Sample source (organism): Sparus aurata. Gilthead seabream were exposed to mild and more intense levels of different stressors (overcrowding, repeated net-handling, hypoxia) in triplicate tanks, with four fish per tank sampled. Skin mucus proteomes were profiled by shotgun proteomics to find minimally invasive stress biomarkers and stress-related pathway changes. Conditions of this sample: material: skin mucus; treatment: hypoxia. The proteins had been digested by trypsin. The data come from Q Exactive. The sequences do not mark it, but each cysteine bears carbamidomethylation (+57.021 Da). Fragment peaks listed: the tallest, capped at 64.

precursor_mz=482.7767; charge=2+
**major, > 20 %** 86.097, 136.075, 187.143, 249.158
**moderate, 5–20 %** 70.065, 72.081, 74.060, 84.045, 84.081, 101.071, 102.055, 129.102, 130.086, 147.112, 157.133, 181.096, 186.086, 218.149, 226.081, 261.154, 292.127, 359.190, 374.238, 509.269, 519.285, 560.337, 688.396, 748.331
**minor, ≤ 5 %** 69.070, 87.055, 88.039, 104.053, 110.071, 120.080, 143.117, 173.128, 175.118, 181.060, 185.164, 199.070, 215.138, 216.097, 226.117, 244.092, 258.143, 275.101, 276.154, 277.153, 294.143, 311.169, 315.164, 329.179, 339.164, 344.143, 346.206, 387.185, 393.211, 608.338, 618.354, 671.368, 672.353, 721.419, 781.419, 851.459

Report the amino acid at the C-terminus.
K, that is, lysine.

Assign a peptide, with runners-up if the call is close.
IYQSVINK - 0.99

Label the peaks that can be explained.
86.10 imm. L/I, 136.08 imm. Y, 249.16 a2, 72.08 imm. V, 101.07 imm. Q, 129.10 y1-H2O, 84.05 imm. Q-NH3, 147.11 y1, 261.15 y2, 84.08 imm. K-NH3, 292.13 int. YQ, 560.34 y5, 130.09 y1-NH3, 688.40 y6, 374.24 y3, 277.15 b2, 671.37 y6-NH3, 851.46 y7, 315.16 int. QSV, 87.06 imm. N, 216.10 int. QS

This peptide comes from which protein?
CTP synthase (CTPS1, A0A671WKC8), residues 105 to 112.

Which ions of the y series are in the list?
y1, y2, y3, y5, y6 and y7.

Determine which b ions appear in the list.
b2.

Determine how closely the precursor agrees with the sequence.
Taking 482.7767 as the calculated m/z, the error equals -0.1 ppm.